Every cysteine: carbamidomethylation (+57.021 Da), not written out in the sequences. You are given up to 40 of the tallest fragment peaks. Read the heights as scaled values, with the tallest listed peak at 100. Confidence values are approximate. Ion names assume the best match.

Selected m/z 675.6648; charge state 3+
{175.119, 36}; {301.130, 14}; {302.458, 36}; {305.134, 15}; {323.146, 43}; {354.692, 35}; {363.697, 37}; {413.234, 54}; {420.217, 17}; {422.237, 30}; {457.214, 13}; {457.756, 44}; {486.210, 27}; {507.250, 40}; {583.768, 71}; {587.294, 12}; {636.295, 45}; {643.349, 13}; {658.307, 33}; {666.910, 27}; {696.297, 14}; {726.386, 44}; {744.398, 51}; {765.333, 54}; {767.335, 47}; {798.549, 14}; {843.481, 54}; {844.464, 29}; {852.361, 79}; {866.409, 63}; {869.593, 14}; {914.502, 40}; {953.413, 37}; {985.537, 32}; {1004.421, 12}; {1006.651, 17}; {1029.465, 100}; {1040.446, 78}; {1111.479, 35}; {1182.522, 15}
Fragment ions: 175.12: y_1; 420.22: y_4; 507.25: y_5; 636.30: y_6; 765.33: y_7; 852.36: y_8; 953.41: y_9; 1040.45: y_10; 1111.48: y_11; 1182.52: y_12; 643.35: b_6; 744.40: b_7; 422.24: b_8(2+); 914.50: b_9; 457.76: b_9(2+); 985.54: b_10; 726.39: b_7-H2O; 363.70: b_7-H2O(2+); 413.23: b_8-H2O(2+)
Best candidate: RVANTTTVAASTSEESSSAR
Assignment confidence: almost certain, 99%
Next best: none
Modifications: none; Elemental formula: C79H137N27O35; Share of listed intensity explained: 53%; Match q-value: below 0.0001; Protein match: Uncharacterized protein (100677997, A0A7M7IVL4); Protein's organism: Nasonia vitripennis; Measured neutral mass: 2023.973 Da; Stretches of unproven order: R1-T6, S17-A19

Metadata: organism=Nasonia vitripennis. Proteolytic enzyme: trypsin. Instrument for these spectra: Q Exactive HF.